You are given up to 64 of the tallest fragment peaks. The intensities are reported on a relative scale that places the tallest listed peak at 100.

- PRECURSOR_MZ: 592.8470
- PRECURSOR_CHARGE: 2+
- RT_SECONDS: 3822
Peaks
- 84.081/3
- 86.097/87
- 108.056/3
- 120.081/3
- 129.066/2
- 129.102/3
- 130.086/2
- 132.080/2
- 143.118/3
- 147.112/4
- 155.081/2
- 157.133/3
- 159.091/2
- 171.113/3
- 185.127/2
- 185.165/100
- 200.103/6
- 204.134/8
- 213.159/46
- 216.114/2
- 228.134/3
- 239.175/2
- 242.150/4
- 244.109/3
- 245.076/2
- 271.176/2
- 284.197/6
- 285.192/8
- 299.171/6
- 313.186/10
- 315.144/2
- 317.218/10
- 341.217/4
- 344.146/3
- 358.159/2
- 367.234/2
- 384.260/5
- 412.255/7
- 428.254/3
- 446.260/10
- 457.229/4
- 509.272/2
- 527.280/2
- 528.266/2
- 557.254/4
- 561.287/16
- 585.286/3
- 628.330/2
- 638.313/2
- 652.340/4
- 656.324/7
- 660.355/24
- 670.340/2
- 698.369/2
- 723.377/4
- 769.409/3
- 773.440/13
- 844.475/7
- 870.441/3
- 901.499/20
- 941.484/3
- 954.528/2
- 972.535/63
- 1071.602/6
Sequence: IVAGAIVDELGK - 99%
Mods: none | Molecular formula: C53H93N13O17 | Precursor error: -1.5 ppm | Explained intensity: 87% | Backbone bonds with an ion: 11 of 11 | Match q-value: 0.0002 | From protein: Transcriptional regulator, GntR family (PBR_1298, D8DTP7) | Position in protein: 248-259 | Taxon: Segatella baroniae | Residues whose order the peaks leave open: none
Ions assigned: a2 (185.17), Imm-L/I (86.10), y10 (972.54), b2 (213.16), y6 (660.36), y9 (901.50), y5 (561.29), y7 (773.44), int(AGAI) (313.19), y4 (446.26), y3 (317.22), y2 (204.13), b5 (412.26), y8 (844.48), int(VAGA) (299.17), y11 (1071.60), int(AGA) (200.10), b3 (284.20), a5 (384.26), int(IVDE) (457.23), int(GAI) (242.15), b4 (341.22), y1 (147.11), y1-H2O (129.10), int(VDE) (344.15), int(VA-CO) (143.12), y4-H2O (428.25), int(VA) (171.11), int(VAG) (228.13), Imm-K-NH3 (84.08), int(AI-CO) (157.13), int(AG) (129.07), int(DEL) (358.16), int(AI) (185.13), int(DE) (245.08), y1-NH3 (130.09), y10-H2O (954.53)
Probable second peptide in the scan: GWAFAGGVTYR (2+, m/z 592.80): b2 (244.11), b3 (315.14), y6 (652.34), y7 (723.38), y8 (870.44), y9 (941.48)

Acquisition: Origin (species): Segatella baroniae B14. Recorded for this sample: strain: B14; material: cells; medium: M2-B. Proteins were digested with trypsin. Measured on Q Exactive HF (HCD).